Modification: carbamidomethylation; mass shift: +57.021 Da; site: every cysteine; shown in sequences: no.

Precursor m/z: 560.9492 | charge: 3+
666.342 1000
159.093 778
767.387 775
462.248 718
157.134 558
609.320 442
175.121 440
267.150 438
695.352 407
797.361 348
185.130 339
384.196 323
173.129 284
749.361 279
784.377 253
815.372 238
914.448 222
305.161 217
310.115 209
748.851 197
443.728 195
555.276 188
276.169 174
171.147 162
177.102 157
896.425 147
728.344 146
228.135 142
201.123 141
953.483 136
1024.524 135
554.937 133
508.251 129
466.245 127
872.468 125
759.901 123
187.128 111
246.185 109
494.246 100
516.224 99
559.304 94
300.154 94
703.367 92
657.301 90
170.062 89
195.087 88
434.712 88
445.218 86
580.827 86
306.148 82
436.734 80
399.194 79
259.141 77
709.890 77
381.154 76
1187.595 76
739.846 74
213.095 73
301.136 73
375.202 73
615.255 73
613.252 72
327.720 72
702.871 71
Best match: LADGHYASVTGFWTR - 0.90
PTMs: none
Molecular formula: C77H109N21O22
Matched intensity: 75%
From protein: TonB-dependent receptor (Amuc_1684, B2UM58)
Species: Akkermansia muciniphila
Observed mass: 1679.826 Da
Residues the ladder does not order: G4-H5
Annotated peaks: 666.342 = y5; 159.093 = immonium W; 767.387 = y6; 462.248 = y3; 157.134 = a2; 609.320 = y4; 175.121 = y1; 797.361 = b8-H2O; 185.130 = b2; 384.196 = y6^2; 173.129 = int VT-CO; 749.361 = y6-H2O; 784.377 = y14^2; 815.372 = b8; 914.448 = b9; 305.161 = y4^2; 310.115 = int DGH; 748.851 = y13^2; 555.276 = parent-NH3^3; 276.169 = y2; 896.425 = b9-H2O; 728.344 = b7; 201.123 = int VT; 953.483 = y8; 1024.524 = y9; 554.937 = parent-H2O^3; 508.251 = b10^2; 466.245 = a5; 494.246 = b5; 300.154 = b3; 657.301 = b6; 195.087 = int GH; 445.218 = y3-NH3; 306.148 = int TGF; 259.141 = y2-NH3; 381.154 = int ADGH; 1187.595 = y10; 739.846 = y13-H2O^2

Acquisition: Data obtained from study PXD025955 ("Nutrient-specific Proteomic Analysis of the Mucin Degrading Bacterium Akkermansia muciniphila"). This sample is of Akkermansia muciniphila ATCC BAA-835 origin. The sample: strain: ATCC BAA-835; material: whole cells. Protein digestion was performed with trypsin.